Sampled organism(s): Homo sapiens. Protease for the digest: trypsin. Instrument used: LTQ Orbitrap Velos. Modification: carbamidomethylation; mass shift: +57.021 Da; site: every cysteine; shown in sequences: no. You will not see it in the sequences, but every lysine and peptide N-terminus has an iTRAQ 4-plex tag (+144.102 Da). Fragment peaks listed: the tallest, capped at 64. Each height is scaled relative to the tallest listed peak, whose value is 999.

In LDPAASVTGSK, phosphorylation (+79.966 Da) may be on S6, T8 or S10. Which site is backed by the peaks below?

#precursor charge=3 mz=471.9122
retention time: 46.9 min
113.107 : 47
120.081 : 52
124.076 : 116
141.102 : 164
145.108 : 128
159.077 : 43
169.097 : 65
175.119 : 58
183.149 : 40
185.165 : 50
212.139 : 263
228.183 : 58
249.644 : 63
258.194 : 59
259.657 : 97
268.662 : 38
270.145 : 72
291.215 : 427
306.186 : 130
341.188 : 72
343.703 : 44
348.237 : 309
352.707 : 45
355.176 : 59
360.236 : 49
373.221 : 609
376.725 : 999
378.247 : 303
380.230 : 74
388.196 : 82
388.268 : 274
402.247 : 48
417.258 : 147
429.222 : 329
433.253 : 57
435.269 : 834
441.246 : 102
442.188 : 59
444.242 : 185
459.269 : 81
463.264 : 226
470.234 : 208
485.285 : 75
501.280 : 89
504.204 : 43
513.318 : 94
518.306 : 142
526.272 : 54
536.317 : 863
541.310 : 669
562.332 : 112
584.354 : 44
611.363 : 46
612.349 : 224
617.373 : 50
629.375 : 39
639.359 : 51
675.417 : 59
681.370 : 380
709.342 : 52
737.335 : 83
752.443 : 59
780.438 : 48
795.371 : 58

The site is S6, and the peptide is written LDPAAS[Phospho]VTGSK. Fits S6, not T8: y4^2 at 268.662 and y4 at 536.317. S6 accounts for y2 at 378.247, y3 at 435.269 and y4 at 536.317, which S10 cannot do.

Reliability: 0.98
Interpreted peaks:
291.215: y1
378.247: y2
435.269: y3
536.317: y4
268.662: y4^2
258.194: b1
373.221: b2
541.310: b4
612.349: b5
360.236: y2-18
417.258: y3-18
518.306: y4-18
259.657: y4-18^2
617.373: y5-18
352.707: y6-98^2
681.370: b6-98
780.438: b7-98
513.318: a4
584.354: a5
141.102: PA-28 internal
159.077: TG internal
169.097: PA internal
145.108: tag ion